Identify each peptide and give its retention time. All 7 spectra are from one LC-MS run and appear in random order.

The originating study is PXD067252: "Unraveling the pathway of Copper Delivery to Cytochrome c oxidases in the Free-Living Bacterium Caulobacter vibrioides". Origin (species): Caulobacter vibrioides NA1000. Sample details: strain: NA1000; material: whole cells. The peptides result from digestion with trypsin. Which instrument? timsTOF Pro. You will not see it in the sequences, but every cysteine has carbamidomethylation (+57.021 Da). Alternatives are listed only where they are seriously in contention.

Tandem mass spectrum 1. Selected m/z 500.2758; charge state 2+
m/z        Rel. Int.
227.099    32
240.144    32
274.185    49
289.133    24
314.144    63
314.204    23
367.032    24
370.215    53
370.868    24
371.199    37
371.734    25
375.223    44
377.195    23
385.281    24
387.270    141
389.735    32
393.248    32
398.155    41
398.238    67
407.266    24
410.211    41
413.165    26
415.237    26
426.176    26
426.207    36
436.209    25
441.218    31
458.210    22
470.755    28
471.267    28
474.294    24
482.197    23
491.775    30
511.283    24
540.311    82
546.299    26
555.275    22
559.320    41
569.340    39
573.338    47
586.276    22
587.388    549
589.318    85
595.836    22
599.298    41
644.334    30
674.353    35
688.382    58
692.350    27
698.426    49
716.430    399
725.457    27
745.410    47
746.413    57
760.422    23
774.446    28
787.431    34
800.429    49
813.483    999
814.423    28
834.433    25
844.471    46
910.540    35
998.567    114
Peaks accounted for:
y2 274.19
y3 387.27
y5 587.39
y6 716.43
y7 813.48
b4 413.17
y6-18 698.43
y7-18^2 398.24
internal SLL 314.20
Matches:
* GEPESLLVR | very strong, 99%
Eluted at 30.5 min

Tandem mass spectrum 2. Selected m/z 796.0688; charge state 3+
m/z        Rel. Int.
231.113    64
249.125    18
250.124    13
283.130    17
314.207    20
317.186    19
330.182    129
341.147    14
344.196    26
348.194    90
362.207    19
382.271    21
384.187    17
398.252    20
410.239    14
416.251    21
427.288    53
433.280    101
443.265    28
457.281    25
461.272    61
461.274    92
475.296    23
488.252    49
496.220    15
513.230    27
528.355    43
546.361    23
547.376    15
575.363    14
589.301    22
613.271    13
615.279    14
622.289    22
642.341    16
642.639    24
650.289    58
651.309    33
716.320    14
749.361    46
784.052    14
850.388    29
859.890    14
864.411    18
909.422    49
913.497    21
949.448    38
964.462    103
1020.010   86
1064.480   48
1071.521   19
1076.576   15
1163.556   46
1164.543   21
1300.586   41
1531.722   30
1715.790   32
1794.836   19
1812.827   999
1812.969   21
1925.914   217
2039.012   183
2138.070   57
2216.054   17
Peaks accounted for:
y5 488.25
y6 589.30
y8 850.39
y9 949.45
y10 1064.48
y11 1163.56
y12 1300.59
y16 1715.79
y17 1812.83
y18 1925.91
y19 2039.01
y19^2 1020.01
y20 2138.07
b2 249.13
b3 348.19
b4 461.27
y17-18 1794.84
b2-18 231.11
b3-18 330.18
b4-18 443.27
a4 433.28
internal TVL 314.21
internal PGQT 384.19
internal QTEH 496.22
internal PGQTE 513.23
internal PGQTEH 650.29
Matches:
* FTVLLPGQTEHVDVTCTGGQAR | very strong, 99%
Eluted at 36.9 min

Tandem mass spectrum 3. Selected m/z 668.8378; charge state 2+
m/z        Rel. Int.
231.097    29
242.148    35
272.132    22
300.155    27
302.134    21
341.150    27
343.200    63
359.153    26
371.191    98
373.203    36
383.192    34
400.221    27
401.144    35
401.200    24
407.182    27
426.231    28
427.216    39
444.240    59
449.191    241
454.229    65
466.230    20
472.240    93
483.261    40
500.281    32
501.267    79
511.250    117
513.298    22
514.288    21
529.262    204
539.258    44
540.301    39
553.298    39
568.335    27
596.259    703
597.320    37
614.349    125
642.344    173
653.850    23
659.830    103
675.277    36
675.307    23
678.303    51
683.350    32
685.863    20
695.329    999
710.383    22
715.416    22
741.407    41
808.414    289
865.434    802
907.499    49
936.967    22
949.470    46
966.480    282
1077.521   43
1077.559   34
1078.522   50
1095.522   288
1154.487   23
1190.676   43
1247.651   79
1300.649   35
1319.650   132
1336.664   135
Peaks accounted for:
y3 449.19
y4 596.26
y5 695.33
y6 808.41
y7 865.43
y8 966.48
y9 1095.52
b3 242.15
b4 371.19
b5 472.24
b6 529.26
b7 642.34
b8 741.41
y2-17 272.13
y5-17 678.30
y9-18 1077.52
y9-18^2 539.26
b5-18 454.23
b6-18 511.25
a6 501.27
a7 614.35
precursor-18^2 659.83
precursor 1336.66
internal ET 231.10
internal GIE 300.16
internal GIET 401.20
y9-18 13C 1078.52
Matches:
* AGIETGIVFCNR | very strong, 99%
Eluted at 35.6 min

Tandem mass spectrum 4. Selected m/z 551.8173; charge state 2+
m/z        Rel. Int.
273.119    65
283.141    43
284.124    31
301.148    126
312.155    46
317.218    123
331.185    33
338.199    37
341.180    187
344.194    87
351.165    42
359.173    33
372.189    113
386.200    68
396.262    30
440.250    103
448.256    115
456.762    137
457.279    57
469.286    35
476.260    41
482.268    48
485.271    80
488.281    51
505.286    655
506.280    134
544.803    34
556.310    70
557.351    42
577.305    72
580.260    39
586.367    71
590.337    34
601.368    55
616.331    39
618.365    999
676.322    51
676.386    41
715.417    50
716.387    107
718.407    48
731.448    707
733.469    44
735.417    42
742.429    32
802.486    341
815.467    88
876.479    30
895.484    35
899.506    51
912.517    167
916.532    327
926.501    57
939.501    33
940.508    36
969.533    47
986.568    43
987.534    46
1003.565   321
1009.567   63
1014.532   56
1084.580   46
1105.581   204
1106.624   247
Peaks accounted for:
y3 317.22
y4 448.26
y5 505.29
y6 618.37
y7 731.45
y8 802.49
y9 916.53
y10 1003.57
b3 301.15
b4 372.19
b5 485.27
y9-17 899.51
b3-18 283.14
b3-17 284.12
b10-17 939.50
a4 344.19
a5 457.28
internal SNA 273.12
internal LGMG 359.17
b10-17 13C 940.51
Matches:
* VSNALLGMGIK | very strong, 99%
Eluted at 36.8 min

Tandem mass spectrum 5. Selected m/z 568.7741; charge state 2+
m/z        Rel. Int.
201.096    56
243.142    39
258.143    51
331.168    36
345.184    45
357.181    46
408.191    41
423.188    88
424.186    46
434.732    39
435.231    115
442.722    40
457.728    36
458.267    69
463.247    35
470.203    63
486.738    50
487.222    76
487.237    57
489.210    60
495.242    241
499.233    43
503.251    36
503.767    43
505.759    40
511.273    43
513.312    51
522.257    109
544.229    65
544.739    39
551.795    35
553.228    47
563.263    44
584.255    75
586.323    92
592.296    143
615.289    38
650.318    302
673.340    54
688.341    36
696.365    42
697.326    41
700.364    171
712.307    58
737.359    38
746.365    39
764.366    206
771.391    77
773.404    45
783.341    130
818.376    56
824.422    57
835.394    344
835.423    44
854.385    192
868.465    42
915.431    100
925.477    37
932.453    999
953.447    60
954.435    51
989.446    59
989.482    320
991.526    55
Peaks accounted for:
y3 423.19
y4 522.26
y6 650.32
y7 764.37
y8 835.39
y9 932.45
y10 989.48
y10^2 495.24
b5 487.24
b7 615.29
y2-18 258.14
y6-64 586.32
y7-64 700.36
y7-18 746.37
y8-17 818.38
y9-17 915.43
y9-18^2 457.73
y10-64 925.48
b5-17 470.20
b8-17 697.33
Matches:
* FGPANGAVM[Oxidation]EK | very strong, 99%
Eluted at 20.8 min

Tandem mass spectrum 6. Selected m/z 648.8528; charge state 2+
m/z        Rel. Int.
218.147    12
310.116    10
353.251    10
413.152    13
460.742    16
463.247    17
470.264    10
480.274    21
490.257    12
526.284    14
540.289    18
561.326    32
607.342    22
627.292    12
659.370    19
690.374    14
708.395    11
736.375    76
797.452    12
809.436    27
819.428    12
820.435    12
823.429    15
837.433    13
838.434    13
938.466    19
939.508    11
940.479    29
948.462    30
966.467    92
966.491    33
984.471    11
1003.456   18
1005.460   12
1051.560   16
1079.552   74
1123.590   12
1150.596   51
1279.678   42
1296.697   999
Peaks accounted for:
y2 218.15
y5 561.33
y6 690.37
b5 607.34
b6 736.38
b7 837.43
b8 966.47
b9 1079.55
b9^2 540.29
b10 1150.60
b4-18 490.26
b7-18 819.43
b8-18 948.46
a7 809.44
a9 1051.56
precursor 1296.70
b7-18 13C 820.44
b7 13C 838.43
Matches:
* RFGFVETELAK | very strong, 99%
Eluted at 33.6 min

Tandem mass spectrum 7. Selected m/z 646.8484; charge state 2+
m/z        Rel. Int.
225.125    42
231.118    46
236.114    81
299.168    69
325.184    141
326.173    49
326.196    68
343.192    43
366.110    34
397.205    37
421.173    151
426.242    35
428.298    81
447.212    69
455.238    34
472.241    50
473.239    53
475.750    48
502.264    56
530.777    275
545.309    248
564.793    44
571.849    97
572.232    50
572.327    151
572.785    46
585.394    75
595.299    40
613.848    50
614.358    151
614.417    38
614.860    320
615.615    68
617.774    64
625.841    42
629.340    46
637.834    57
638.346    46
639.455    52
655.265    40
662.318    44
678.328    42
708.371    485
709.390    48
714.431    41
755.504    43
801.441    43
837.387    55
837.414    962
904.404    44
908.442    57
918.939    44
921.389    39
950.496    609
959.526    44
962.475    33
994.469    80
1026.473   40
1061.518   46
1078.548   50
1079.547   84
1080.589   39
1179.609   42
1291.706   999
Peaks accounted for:
y4 545.31
y5 708.37
y6 837.41
y7 950.50
y7^2 475.75
y8 1078.55
y9 1179.61
b3 343.19
y8-17 1061.52
y8-18^2 530.78
b3-18 325.18
b3-17 326.17
precursor-18^2 637.83
internal YEQ 421.17
internal TQIE 472.24
Matches:
* LTQIEYEQIR | very strong, 99%
Eluted at 30.1 min